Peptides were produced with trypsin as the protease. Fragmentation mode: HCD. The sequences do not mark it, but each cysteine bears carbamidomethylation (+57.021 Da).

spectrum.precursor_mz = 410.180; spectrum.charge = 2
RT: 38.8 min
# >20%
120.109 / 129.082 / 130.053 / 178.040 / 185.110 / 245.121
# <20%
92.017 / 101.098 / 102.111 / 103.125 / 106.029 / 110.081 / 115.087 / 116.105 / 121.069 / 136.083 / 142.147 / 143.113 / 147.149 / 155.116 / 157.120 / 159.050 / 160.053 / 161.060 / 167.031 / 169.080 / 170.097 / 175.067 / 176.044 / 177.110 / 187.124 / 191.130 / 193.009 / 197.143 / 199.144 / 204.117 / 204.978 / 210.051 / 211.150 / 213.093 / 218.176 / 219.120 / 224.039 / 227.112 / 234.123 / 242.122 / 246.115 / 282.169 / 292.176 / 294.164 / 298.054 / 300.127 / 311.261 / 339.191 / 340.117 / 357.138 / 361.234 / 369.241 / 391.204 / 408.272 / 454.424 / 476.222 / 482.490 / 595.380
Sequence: DPSGFAPE - 0.80; alternatively none of these - 0.20
Measured neutral mass: 818.345 Da
Peak labels: 130.05 y1-H2O, 213.09 b2, 245.12 y2, 300.13 b3, 357.14 b4